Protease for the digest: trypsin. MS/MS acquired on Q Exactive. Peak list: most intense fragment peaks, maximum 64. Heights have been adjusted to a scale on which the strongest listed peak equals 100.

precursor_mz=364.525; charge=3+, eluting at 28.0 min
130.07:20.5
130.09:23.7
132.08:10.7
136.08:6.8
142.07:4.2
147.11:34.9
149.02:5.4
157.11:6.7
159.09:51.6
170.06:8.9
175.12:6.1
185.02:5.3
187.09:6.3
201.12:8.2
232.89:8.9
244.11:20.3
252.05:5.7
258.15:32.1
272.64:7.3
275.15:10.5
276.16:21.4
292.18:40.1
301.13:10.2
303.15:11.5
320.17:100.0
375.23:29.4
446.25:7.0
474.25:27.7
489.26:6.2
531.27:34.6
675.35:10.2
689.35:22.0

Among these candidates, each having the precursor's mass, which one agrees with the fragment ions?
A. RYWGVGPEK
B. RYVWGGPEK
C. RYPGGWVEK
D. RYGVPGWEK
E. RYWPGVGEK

Best fit: C
Match counts for b and y ions: 3 for A, 3 for B, 7 for C, 3 for D and 4 for E.

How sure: 99%
Fragment assignments:
mz,ion
320.17,b2
159.09,imm(W)
292.18,a2
147.11,y1
531.27,b5
258.15,y2-H2O
375.23,y3
474.25,b4
130.09,y1-NH3
276.16,y2
244.11,internal GW
303.15,b2-NH3
675.35,y6
301.13,internal GGW
272.64,y4-NH3²⁺
446.25,a4
136.08,imm(Y)